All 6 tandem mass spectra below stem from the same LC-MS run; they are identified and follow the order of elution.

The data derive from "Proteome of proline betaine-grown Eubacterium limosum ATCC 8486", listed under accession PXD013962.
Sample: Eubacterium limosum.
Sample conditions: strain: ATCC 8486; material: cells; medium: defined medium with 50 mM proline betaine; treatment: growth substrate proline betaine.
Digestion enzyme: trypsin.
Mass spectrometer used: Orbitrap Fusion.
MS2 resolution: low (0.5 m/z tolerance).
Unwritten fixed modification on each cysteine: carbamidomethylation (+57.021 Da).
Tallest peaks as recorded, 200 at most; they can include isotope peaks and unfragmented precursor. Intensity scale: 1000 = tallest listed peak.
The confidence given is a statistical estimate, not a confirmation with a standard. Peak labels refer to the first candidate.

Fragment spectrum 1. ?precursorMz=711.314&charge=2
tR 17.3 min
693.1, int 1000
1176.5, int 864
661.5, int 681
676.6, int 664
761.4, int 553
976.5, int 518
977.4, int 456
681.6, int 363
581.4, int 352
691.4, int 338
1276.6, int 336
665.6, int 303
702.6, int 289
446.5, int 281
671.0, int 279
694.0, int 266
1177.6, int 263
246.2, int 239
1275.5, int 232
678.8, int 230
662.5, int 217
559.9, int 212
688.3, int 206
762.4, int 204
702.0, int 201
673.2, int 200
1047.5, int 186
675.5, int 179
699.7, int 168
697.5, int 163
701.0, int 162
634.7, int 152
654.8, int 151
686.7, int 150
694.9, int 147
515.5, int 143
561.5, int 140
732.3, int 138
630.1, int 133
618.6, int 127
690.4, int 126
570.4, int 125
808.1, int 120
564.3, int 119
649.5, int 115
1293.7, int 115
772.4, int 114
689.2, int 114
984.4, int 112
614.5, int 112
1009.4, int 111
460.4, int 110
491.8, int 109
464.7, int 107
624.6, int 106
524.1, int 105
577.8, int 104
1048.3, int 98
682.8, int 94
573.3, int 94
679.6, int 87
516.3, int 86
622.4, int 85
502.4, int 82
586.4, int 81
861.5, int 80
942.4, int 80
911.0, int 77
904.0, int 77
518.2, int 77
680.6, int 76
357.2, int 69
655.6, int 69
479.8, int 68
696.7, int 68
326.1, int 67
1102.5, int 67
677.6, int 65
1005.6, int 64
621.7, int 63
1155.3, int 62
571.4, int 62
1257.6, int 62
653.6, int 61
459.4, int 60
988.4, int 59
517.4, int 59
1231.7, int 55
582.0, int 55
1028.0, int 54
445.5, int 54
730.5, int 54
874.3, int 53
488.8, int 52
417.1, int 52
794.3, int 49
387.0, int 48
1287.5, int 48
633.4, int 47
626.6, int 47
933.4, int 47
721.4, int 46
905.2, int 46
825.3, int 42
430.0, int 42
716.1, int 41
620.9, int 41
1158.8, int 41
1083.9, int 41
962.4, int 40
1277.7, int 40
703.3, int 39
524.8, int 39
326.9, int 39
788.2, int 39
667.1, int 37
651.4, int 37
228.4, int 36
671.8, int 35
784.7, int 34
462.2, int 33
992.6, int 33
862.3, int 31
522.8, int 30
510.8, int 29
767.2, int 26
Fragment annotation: 246.2 y2+, 417.1 b3+, 446.5 y4+, 561.5 y5+, 581.4 y10++, 633.4 a5+, 661.5 b5+, 662.5 b5+ iso1, 690.4 y6+, 702.6 prec-H2O++, 732.3 b6+, 761.4 y7+, 762.4 y7+ iso1, 861.5 b7+, 976.5 b8+, 988.4 y9-NH3+, 1005.6 y9+, 1047.5 b9+, 1048.3 b9+ iso1, 1176.5 b10+, 1177.6 b10+ iso1, 1257.6 b11-H2O+, 1275.5 b11+
Best hit: MEREDAEDAEVK
ID confidence: very high, 99%
From protein: Phasin family protein (B2M23_01605, A0AAC9QRB7)
Position in protein: 101-112

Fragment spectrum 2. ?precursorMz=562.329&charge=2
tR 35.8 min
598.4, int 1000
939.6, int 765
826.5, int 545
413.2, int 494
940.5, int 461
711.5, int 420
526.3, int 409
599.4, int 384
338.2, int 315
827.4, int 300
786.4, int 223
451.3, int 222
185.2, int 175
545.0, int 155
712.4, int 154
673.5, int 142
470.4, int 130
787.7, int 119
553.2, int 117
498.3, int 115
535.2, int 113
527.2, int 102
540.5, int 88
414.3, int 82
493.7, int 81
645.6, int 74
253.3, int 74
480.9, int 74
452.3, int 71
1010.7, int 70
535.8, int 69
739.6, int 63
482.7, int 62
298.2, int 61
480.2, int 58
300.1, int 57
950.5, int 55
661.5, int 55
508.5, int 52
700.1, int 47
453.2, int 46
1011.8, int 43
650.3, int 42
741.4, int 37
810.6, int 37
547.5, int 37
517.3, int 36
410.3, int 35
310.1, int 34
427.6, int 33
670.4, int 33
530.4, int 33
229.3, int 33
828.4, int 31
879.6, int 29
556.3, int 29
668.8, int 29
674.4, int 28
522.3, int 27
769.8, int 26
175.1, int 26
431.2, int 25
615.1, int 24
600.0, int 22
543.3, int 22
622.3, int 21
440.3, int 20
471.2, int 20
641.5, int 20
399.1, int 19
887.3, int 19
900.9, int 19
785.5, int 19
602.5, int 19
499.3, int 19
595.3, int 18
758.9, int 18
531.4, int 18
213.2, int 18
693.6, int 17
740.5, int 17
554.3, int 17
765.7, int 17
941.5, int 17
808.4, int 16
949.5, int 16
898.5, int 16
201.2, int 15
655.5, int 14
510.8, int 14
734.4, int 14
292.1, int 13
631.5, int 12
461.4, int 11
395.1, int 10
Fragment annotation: 175.1 y1+, 185.2 b2+, 298.2 b3+, 338.2 y2+, 413.2 b4+, 414.3 b4+ iso1, 451.3 y3+, 452.3 y3+ iso1, 470.4 y7++, 526.3 b5+, 527.2 b5+ iso1, 553.2 prec-H2O++, 598.4 y4+, 599.4 y4+ iso1, 673.5 b6+, 674.4 b6+ iso1, 711.5 y5+, 712.4 y5+ iso1, 786.4 b7+, 826.5 y6+, 827.4 y6+ iso1, 939.6 y7+, 940.5 y7+ iso1, 1010.7 y8+, 1011.8 y8+ iso1
Best hit: LALDIFIYR
ID confidence: very high, 99%
From protein: Acetate kinase (ackA, A0AAC9QVB0)
Position in protein: 299-307

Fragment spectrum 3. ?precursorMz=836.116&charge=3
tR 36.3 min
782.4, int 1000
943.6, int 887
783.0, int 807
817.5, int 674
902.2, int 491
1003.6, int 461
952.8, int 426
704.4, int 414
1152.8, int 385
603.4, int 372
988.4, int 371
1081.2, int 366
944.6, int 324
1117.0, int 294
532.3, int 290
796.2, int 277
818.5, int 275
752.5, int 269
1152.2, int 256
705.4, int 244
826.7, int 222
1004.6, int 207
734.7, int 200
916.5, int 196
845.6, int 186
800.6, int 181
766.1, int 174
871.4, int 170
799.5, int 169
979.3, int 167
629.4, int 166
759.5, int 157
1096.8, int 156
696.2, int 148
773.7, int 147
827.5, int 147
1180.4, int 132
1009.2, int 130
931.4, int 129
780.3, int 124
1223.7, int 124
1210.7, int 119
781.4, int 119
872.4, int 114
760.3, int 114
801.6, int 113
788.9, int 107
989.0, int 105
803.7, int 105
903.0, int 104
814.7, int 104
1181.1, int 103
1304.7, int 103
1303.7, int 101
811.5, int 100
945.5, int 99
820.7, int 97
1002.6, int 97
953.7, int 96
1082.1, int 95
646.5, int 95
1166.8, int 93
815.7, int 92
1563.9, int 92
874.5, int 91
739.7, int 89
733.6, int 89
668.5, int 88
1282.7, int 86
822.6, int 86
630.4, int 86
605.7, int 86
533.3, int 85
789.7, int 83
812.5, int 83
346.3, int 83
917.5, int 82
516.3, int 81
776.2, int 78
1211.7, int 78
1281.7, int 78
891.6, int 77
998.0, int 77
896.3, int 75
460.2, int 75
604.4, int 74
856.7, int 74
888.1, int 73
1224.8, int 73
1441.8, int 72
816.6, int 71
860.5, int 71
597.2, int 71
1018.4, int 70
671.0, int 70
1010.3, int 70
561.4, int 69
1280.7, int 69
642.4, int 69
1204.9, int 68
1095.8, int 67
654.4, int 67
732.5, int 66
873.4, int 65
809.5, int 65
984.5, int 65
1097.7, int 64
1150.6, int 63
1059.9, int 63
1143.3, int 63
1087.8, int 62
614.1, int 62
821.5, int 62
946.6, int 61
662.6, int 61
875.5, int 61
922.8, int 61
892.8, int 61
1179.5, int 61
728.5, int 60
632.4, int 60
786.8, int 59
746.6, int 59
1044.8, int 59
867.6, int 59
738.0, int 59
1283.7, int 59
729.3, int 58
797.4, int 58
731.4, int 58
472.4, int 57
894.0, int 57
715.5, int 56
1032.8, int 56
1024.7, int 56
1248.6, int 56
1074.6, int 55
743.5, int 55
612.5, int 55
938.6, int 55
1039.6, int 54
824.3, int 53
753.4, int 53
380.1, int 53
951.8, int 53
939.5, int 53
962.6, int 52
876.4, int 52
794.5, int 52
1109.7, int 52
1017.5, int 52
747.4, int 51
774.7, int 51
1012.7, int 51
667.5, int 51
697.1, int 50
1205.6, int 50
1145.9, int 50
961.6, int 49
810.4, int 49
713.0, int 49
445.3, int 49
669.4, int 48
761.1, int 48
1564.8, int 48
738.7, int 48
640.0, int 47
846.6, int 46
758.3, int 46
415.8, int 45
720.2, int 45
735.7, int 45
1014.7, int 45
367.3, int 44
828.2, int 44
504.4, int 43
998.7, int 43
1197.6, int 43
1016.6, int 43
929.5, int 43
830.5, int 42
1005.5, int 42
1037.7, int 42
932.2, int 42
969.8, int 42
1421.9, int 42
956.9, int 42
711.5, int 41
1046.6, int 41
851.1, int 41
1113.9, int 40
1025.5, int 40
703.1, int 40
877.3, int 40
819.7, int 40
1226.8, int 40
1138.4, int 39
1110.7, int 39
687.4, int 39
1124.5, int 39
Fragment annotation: 346.3 y4+, 532.3 y5+, 533.3 y5+ iso1, 603.4 y6+, 604.4 y6+ iso1, 646.5 b6+, 704.4 y7+, 705.4 y7+ iso1, 752.5 b15++, 759.5 b7+, 782.4 y16++, 796.2 b16++, 799.5 y8-H2O+, 817.5 y8+, 818.5 y8+ iso1, 845.6 b17++, 874.5 y18++, 902.2 b18++, 916.5 y9+, 917.5 y9+ iso1, 931.4 y19++, 943.6 b9+, 944.6 b9+ iso1, 952.8 b19++, 979.3 b20-H2O++, 988.4 b20++, 1003.6 y10+, 1004.6 y10+ iso1, 1081.2 b21++, 1096.8 y22++, 1117.0 b22++, 1152.2 b23++, 1166.8 y11+, 1223.7 y12+, 1224.8 y12+ iso1, 1226.8 b12+, 1280.7 y13+, 1563.9 y16+, 1564.8 y16+ iso1
Best hit: SKVPAYLAIPDAGGYSVLTAWAAGK
ID confidence: very high, 99%

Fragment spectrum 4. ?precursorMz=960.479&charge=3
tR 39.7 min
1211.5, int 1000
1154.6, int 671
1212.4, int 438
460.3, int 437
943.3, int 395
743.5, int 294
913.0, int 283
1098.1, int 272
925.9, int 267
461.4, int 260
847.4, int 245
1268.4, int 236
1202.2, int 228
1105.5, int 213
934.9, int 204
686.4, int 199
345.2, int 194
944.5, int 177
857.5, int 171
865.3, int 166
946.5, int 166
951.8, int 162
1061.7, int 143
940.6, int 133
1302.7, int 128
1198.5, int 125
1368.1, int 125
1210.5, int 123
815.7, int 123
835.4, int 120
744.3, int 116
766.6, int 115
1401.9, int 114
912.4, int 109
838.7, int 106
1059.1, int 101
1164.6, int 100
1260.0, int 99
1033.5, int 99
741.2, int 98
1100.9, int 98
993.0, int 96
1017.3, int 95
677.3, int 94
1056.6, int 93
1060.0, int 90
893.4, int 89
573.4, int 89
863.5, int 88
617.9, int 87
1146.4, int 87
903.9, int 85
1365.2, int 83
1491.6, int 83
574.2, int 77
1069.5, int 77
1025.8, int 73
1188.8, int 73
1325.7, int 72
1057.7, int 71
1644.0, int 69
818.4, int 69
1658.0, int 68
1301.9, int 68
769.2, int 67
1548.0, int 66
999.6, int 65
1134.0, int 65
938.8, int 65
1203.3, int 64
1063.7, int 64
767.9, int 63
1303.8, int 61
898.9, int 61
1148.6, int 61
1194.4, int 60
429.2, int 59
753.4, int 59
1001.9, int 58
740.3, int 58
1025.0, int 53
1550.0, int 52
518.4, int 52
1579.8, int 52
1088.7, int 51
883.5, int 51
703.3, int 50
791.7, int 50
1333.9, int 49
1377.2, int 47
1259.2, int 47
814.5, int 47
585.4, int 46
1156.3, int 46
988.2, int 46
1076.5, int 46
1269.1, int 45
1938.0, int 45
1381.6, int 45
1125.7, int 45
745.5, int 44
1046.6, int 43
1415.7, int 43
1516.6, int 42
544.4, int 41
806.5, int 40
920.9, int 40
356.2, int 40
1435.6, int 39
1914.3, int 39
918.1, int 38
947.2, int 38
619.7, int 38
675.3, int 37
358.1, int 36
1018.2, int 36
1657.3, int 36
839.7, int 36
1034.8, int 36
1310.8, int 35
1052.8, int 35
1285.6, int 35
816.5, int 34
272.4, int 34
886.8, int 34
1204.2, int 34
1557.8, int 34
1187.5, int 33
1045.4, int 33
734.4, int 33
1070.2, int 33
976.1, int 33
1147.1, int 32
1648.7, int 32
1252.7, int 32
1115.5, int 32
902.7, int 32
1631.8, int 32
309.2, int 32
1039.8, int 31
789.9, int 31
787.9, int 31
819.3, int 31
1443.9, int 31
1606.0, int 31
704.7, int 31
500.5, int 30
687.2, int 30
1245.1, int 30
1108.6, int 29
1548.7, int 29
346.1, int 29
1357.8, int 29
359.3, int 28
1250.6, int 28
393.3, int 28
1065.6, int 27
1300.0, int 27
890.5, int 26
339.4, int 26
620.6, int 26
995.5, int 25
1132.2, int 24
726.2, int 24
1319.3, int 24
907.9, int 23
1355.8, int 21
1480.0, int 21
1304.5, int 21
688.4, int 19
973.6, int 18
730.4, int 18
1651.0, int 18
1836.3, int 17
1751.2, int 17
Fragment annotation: 345.2 y3+, 358.1 b3+, 429.2 b4+, 460.3 y4+, 573.4 y5+, 585.4 b6+, 686.4 y6+, 687.2 y6+ iso1, 740.3 b15++, 743.5 y7+, 744.3 y7+ iso1, 789.9 b16++, 814.5 y8+, 903.9 b18-NH3++ or b18-H2O++, 912.4 b18++, 918.1 y17++, 943.3 y9+, 944.5 y9+ iso1, 946.5 a10+, 1033.5 b20++, 1056.6 y10+, 1057.7 y10+ iso1, 1146.4 b12+, 1210.5 b24++, 1268.4 b25++, 1319.3 y26++
Best hit: NKDAGVGFNAATGEFVNMIEAGIIDPTK
ID confidence: very high, 99%

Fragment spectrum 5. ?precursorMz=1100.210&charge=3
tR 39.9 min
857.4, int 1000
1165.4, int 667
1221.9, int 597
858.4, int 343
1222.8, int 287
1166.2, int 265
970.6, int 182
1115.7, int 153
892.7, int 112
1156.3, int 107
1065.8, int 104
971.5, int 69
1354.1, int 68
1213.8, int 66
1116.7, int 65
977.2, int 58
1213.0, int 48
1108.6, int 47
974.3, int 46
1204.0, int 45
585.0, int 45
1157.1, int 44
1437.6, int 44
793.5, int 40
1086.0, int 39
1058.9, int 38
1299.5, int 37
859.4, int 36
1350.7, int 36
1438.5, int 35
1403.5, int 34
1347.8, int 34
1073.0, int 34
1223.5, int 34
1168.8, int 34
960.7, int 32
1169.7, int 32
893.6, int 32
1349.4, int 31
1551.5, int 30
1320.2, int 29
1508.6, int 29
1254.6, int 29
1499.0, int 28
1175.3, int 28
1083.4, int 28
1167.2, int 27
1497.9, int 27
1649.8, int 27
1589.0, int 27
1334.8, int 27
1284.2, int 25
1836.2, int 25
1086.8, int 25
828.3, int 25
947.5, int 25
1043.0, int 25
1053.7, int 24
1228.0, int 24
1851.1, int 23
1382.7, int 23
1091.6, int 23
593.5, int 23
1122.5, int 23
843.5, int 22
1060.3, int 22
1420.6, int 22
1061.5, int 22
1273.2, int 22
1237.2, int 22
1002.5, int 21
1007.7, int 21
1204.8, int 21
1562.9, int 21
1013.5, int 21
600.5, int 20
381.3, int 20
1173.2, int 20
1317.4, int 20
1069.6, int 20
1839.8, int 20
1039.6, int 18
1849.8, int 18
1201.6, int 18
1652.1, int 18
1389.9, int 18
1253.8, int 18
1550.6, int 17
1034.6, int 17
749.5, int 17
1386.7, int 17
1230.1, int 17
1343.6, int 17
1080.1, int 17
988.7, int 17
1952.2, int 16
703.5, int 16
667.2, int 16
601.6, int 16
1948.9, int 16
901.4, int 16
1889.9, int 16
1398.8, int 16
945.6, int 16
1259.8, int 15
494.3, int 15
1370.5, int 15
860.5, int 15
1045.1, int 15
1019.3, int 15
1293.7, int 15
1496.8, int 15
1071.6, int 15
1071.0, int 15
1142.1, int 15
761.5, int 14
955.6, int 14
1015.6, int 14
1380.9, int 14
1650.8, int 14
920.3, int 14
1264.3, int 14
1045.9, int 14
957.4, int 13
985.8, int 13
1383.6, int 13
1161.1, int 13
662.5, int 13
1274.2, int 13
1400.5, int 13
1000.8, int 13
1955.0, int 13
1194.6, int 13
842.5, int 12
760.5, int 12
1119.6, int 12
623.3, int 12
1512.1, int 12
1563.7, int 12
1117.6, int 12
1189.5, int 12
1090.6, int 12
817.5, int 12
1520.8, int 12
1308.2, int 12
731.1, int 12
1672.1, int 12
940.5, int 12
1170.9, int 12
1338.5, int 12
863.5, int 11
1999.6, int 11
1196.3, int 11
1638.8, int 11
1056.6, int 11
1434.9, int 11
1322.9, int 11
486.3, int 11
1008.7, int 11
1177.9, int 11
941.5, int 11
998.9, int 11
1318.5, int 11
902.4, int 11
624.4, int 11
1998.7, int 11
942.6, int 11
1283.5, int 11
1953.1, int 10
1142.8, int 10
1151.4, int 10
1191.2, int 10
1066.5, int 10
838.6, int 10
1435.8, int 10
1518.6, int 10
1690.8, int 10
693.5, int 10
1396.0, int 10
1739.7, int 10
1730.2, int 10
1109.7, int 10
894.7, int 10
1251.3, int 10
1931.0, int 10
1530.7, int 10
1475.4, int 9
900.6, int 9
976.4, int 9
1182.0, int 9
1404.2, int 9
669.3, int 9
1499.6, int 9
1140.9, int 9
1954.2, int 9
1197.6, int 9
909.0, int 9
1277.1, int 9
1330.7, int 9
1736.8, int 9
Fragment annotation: 381.3 b4+, 593.5 b6+, 793.5 b8+, 857.4 y8+, 858.4 y8+ iso1, 892.7 b9+ or y16-H2O++, 970.6 y9+, 971.5 y9+ iso1, 1007.7 b10+, 1008.7 b10+ iso1, 1108.6 b11+, 1109.7 b11+ iso1, 1115.7 b20++, 1156.3 b21-H2O++, 1165.4 b21++, 1204.0 y21++, 1221.9 b22++, 1347.8 y12+, 1382.7 b13+, 1383.6 b13+ iso1, 1497.9 b14+, 1499.0 b14+ iso1, 1562.9 b29++
Best hit: LGIPIVSIVDTNCDPDEIDYVIPGNDDAIR
ID confidence: very high, 99%
From protein: Small ribosomal subunit protein uS2 (rpsB, A0AAC9QWT2)
Position in protein: 179-208

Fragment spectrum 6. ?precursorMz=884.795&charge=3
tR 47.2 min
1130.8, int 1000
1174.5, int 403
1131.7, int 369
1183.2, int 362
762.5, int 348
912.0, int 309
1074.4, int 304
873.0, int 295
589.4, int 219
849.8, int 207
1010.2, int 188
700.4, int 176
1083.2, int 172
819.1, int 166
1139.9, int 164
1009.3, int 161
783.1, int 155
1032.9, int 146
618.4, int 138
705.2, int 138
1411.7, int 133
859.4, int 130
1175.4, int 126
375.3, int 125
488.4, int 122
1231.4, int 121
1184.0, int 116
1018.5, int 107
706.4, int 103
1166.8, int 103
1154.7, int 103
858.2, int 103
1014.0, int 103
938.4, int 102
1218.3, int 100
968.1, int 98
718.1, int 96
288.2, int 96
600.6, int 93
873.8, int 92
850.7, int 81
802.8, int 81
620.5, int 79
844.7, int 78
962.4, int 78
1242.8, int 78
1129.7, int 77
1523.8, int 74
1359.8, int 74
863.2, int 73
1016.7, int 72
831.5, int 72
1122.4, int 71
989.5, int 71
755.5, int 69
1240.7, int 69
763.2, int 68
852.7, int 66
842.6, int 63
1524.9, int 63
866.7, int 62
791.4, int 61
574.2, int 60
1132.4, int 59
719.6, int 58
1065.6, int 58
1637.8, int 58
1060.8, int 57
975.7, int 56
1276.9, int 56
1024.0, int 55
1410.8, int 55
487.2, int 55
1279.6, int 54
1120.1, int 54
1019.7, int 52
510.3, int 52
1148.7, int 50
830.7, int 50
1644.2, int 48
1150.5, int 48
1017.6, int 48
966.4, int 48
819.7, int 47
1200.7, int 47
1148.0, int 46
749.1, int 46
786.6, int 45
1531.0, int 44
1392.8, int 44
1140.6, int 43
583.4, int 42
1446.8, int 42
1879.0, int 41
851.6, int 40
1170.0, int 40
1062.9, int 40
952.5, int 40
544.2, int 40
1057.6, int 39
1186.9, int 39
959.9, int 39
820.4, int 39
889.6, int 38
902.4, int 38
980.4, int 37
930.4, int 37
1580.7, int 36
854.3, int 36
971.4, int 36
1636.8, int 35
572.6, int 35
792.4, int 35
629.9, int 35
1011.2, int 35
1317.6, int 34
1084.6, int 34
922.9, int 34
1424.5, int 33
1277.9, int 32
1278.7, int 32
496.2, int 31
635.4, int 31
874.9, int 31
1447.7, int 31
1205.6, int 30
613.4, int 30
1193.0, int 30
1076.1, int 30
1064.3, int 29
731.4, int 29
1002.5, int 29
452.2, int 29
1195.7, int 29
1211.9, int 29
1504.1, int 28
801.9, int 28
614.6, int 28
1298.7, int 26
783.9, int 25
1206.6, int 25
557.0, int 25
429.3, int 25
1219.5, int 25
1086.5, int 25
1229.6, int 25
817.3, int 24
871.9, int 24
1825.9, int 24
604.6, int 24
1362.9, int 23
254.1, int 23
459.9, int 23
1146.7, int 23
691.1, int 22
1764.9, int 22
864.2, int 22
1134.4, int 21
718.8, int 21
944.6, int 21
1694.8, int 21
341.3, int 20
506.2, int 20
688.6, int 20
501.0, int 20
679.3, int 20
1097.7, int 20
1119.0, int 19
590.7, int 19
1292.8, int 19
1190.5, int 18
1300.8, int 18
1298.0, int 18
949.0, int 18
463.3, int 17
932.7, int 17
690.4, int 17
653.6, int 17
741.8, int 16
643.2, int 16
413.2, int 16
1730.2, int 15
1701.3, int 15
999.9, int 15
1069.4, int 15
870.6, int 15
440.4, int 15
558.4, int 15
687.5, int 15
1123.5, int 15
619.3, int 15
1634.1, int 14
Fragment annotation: 288.2 y2+, 375.3 y3+, 487.2 b5-H2O+, 488.4 y4+, 589.4 y5+, 618.4 b6+, 619.3 b6+ iso1, 700.4 y6-H2O+, 705.2 b7+, 762.5 b14++, 819.1 b15++, 831.5 y7+, 852.7 y15++, 968.1 b18++, 1009.3 y18-H2O++, 1016.7 y9+, 1017.6 y9+ iso1, 1018.5 y18++, 1032.9 b19++, 1074.4 y19++ or b20-H2O++, 1083.2 b20++, 1129.7 y10+, 1130.8 b21-H2O++, 1139.9 b21++, 1150.5 b11+, 1154.7 y20++, 1174.5 b22-H2O++, 1183.2 b22++, 1242.8 y11+, 1279.6 b12-H2O+, 1523.8 b14+, 1524.9 b14+ iso1, 1636.8 b15+, 1764.9 b16+
Best hit: DTGACISPFNSFLLLQGLETLSLR
ID confidence: very high, 99%